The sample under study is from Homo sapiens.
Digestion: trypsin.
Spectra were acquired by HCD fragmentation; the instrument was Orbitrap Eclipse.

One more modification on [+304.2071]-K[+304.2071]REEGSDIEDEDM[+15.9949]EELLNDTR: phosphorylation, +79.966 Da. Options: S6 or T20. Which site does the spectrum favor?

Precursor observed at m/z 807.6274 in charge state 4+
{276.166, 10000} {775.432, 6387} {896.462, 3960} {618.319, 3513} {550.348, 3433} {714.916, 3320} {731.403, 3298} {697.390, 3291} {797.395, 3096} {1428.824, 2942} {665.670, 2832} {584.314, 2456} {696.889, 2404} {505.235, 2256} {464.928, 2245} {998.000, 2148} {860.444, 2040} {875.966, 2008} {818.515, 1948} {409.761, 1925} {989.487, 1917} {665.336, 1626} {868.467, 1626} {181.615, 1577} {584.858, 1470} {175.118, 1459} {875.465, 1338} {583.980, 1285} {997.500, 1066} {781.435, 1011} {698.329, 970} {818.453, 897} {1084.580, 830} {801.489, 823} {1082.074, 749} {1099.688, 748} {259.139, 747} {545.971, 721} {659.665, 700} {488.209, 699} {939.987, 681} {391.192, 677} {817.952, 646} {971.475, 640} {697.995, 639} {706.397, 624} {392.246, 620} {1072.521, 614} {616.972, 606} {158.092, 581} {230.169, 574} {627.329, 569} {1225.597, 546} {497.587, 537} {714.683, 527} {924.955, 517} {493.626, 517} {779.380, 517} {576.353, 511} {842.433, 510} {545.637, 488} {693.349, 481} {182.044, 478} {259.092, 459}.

With the modification on S6 there is a fit to y2 at 276.166, y5 at 618.319 and y6 at 731.403; with it on T20 there is not. Modified at S6: [+304.2071]-K[+304.2071]REEGS[+79.9663]DIEDEDM[+15.9949]EELLNDTR.

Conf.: 99%
Assignments: y1-NH3 158.092, y1 175.118, y2-NH3 259.139, y2 276.166, y3 391.192, y4-NH3 488.209, b7 3+ 497.587, y4 505.235, b4 2+ 576.353, y5 618.319, b7-H3PO4 2+ 696.889, b7-H3PO4 2+ 13C 697.390, b12 3+ 697.995, b12 3+ 13C 698.329, y6 731.403, b9-H3PO4 2+ 817.952, b9-H3PO4 2+ 13C 818.453, y7-H2O 842.433, y7 860.444, b10-H3PO4 2+ 875.465, b10-H3PO4 2+ 13C 875.966, b11-H3PO4 2+ 939.987, y8-H2O 971.475, y8 989.487, b12-H3PO4 2+ 997.500, b12-H3PO4 2+ 13C 998.000, y9-CH4SO 1072.521